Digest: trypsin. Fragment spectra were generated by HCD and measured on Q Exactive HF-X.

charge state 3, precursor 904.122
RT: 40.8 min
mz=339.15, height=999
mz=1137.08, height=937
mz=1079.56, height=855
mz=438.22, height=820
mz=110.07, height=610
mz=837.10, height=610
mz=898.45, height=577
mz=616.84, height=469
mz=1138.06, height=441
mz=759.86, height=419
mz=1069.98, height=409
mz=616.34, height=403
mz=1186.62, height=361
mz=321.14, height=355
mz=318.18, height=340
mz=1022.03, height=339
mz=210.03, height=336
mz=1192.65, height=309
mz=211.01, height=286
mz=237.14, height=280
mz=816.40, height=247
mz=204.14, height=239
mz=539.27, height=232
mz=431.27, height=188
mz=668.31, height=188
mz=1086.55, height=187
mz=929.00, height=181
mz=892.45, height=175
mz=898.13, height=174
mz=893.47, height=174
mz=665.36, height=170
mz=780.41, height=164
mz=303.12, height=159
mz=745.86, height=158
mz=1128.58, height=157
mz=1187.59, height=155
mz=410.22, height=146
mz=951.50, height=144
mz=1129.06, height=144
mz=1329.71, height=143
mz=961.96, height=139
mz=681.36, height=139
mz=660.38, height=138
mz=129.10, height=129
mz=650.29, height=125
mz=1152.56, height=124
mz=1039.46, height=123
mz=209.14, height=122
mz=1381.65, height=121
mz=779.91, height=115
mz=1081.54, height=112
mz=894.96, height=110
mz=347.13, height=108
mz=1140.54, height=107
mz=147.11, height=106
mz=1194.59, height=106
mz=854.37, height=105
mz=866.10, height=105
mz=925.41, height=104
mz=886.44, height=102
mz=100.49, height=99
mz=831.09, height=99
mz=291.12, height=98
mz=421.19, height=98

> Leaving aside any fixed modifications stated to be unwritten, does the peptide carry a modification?
No modification to report.

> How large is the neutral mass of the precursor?
2709.344 Da, from (m/z − 1.00728) × 3.

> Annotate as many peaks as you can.
147.11 is y1 +K; 204.14 is y2 +G; 318.18 is y3 +N; 431.27 is y4 +L; 660.38 is y6 +TQ; 951.50 is y8 +YQ; 1079.56 is y10 +GA; 1192.65 is y11 +I; 1329.71 is y12 +H; 665.36 is y12^2+; 779.91 is y14^2+ +TQ; 893.47 is y17^2+ +GGI; 929.00 is y18^2+ +A; 1022.03 is y20^2+ +GE; 1086.55 is y21^2+ +E; 1137.08 is y22^2+ +T; 1186.62 is y23^2+ +V; 837.10 is y24^3+ +H; 866.10 is y25^3+ +S; 339.15 is b3 +NSH; 438.22 is b4 +V; 539.27 is b5 +T; 668.31 is b6 +E; 854.37 is b8 +GE; 925.41 is b9 +A; 1039.46 is b11 +GG; 1152.56 is b12 +I; 1381.65 is b14 +TQ; 759.86 is b15^2+ +H; 816.40 is b16^2+ +I; 961.96 is b19^2+ +GAY; 1140.54 is b22^2+ +QTQ; 129.10 is y1-18; 321.14 is b3-18; 421.19 is b4-17; 650.29 is b6-18; 410.22 is a4; 898.13 is precursor-18^3+; 898.45 is precursor-17^3+; 209.14 is int(HV-28); 237.14 is int(HV); 110.07 is imm(H); 780.41 is y14^2+ 13C

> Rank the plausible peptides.
1. NSHVTEGEAGGITQHIGAYQTQLNGK (0.99)